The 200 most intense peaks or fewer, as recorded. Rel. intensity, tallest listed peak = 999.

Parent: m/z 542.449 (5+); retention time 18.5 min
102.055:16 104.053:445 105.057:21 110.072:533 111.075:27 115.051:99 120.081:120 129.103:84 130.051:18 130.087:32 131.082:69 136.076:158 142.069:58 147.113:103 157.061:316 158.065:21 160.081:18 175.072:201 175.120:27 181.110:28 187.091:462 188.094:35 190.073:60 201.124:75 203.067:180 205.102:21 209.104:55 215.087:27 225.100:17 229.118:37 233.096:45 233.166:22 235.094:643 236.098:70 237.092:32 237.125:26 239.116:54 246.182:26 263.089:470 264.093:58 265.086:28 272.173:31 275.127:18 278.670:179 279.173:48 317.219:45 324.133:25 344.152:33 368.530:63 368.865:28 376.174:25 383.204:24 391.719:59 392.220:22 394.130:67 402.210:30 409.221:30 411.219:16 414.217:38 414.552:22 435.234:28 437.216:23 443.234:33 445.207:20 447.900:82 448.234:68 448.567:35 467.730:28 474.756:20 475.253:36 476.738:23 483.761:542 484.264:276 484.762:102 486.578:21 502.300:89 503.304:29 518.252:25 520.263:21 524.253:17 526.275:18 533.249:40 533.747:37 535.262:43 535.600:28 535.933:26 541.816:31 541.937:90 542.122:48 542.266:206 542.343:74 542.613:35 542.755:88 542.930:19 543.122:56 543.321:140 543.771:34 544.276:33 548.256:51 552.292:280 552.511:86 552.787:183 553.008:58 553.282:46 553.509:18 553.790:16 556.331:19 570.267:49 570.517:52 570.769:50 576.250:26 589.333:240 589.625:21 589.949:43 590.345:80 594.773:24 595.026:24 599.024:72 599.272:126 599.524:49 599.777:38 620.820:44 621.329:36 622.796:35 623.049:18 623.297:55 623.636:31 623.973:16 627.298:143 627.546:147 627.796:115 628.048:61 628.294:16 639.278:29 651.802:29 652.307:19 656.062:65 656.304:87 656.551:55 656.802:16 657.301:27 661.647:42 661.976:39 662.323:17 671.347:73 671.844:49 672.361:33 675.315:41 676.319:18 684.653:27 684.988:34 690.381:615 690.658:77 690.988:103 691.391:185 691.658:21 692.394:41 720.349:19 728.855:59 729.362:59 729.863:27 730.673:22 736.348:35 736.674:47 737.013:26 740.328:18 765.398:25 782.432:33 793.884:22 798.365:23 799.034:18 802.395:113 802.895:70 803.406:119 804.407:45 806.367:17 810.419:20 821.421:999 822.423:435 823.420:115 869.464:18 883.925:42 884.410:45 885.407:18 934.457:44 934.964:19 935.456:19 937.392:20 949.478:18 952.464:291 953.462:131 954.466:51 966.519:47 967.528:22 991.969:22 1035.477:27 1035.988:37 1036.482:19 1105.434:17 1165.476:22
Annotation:
y8++ 483.76
imm H 110.07
y9++ 552.29
y8++ M+1 484.26
a2 175.07
b2 203.07
y4++ 278.67
imm Y 136.08
imm F 120.08
y13++ 802.40
y17+++ M+1 690.99
y8++ M+2 484.76
y11+++ 447.90
y17+++ 690.66
y11++ 671.35
y13++ M+1 802.90
y11+++ M+1 448.23
y9+++ 368.53
y12++ 728.86
y12++ M+1 729.36
y6++ 391.72
y15+++ 623.30
y11++ M+1 671.84
y4++ M+1 279.17
y8 966.52
y15++ 934.46
y10++ 620.82
y13+++ 535.26
y14++ 883.93
y16+++ 661.65
y16+++ M+1 661.98
y10+++ 414.22
y17++ M+1 1035.99
y8-NH3++ 475.25
y18+++ 736.35
y11+++ M+2 448.57
y6 782.43
y2 272.17
y15+++ M+1 623.64
b6 639.28
y9+++ M+1 368.87
y13+++ M+1 535.60
y7++ 435.23
y1 175.12
imm H M+1 111.08
y12++ M+2 729.86
y17++ 1035.48
y13+++ M+2 535.93
int THH 376.17
int DAH 324.13
y6-NH3 765.40
y6-NH3++ 383.20
int LDAH 437.22
y20+++ 798.37
y16++ 991.97
y8 M+1 967.53
y6++ M+1 392.22
y13-NH3++ 793.88
y10+++ M+1 414.55
y14+++ 589.63
y8-H2O++ 474.76
y15++ M+1 934.96
y4 556.33
y17++ M+2 1036.48
y12-NH3++ 720.35
y8-NH3 949.48
y7 869.46
b10 1105.43
y15+++ M+2 623.97
imm E 102.06
Peptide call: SDLDAHSDTYFN[+0.9840]THHPSPEQRPR (almost certain)
Modified residues: deamidation on N12
Formula: C115H166N36O41
Calculated monoisotopic mass: 2707.2011 Da
Intensity explained: 31%
Cleavages seen: 18 of 22
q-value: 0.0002

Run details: The biological material was derived from Saccharomyces cerevisiae. The sample: material: mitochondria; genotype: wild type; method: Orbitrap Exploris 480, DDA positive mode. Digestion of the proteins employed trypsin. Fragmentation by HCD.